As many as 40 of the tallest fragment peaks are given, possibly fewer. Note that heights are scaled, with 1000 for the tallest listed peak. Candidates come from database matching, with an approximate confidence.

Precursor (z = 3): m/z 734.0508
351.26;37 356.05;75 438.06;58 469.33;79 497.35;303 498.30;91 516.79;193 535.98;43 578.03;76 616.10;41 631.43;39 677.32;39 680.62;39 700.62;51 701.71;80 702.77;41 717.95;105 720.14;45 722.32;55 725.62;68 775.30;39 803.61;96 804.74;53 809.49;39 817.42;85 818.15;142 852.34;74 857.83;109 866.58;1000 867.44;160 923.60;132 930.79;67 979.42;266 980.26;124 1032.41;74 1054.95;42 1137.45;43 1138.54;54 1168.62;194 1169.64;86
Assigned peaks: y4 at 497.35, y6 +PT(+79.97) at 775.30, y8 +PC(+57.02) at 1032.41, y13(2+) at 818.15, y14(2+) +P at 866.58, y14(3+) at 578.03, y16(2+) +LL at 979.42, b3 +IEL at 356.05, b4 +L at 469.33, b7 +PSR at 809.49, b10 +PYV at 1168.62, y6-H3PO4 at 677.32, y12-H3PO4(2+) at 725.62, y14-H3PO4(2+) at 817.42, y16-H3PO4(2+) at 930.79, b14-H3PO4(2+) at 803.61, y8(2+) or y12(3+) at 516.79, y14-NH3(2+) or y14-H2O(2+) at 857.83, y4 isotope at 498.30, b10 isotope at 1169.64
Putative IDs: {"IELLPSRPYVPC(+57.02)PT(+79.97)PPRK": "99%"}
PTMs: carbamidomethylation on C12 and phosphorylation on T14
Formula: C97H159N26O28PS
Monoisotopic mass: 2199.1275 Da
Share of listed intensity explained: 70%
Backbone bonds with an ion: 8 of 17

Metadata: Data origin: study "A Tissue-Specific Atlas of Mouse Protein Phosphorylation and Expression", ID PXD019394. The sample under study is from Mus musculus. Recorded for this sample: run type: fraction series; material: testis; extract: phosphopeptides, SCX-IMAC enrichment; fraction: 11. Digestion: trypsin. Recorded with CID fragmentation (instrument: LTQ Orbitrap). MS2 resolution: low (0.5 m/z tolerance).